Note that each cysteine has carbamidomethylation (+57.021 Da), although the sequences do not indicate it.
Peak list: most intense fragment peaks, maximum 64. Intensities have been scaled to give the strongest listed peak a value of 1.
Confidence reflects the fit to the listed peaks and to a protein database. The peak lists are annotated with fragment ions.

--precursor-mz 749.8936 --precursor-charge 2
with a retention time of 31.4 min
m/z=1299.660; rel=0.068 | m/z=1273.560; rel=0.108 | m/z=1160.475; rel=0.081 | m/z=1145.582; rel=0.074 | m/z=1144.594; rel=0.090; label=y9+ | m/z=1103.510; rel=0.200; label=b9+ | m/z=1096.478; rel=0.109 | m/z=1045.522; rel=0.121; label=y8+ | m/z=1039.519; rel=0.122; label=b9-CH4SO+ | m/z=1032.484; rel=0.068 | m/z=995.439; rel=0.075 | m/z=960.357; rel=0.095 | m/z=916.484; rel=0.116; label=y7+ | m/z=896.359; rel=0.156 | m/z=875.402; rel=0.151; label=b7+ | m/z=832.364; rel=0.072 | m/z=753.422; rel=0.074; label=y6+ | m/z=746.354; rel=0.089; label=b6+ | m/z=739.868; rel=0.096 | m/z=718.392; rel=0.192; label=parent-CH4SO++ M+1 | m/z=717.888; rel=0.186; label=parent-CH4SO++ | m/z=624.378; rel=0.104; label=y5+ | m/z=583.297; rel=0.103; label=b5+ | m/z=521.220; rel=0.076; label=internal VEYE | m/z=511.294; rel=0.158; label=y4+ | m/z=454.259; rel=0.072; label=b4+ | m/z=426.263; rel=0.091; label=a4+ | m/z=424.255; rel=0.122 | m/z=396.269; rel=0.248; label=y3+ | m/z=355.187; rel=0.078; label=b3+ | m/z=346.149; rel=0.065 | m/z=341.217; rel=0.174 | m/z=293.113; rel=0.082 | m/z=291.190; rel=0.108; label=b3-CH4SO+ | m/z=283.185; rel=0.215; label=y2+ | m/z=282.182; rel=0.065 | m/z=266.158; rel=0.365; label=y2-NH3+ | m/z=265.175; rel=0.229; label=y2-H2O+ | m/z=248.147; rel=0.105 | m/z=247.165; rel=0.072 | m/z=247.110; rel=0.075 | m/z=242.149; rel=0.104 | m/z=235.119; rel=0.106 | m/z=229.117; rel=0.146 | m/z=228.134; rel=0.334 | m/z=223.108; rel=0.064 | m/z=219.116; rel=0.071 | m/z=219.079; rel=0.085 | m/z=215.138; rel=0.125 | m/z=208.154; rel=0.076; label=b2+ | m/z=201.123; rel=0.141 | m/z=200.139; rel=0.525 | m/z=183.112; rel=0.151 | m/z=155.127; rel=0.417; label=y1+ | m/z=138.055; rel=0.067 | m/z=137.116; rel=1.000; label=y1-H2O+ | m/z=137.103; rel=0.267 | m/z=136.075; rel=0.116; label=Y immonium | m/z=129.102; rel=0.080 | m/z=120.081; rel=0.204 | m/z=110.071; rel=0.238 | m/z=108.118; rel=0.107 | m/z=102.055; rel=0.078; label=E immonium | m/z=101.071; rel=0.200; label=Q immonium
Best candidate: K(+8)AM(ox)VEYEIDLQK(+8)
Probability correct: 0.99
Modified residues: a heavy SILAC label on K1, oxidation on M3 and a heavy SILAC label on K12
Bonds covered: 10 of 11
Neutral mass: 1497.773 Da
Order not shown by the fragments: K1-A2

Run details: Sample species: Homo sapiens. The sample: strain: HEK293T; material: nuclear extract pull-down; extract: mononucleosome pull-down, in-gel digest; bait: H2AK119ub1 mononucleosome and unmodified H2A mononucleosome mixed. Digestion enzyme: trypsin. Setup: Q Exactive, HCD.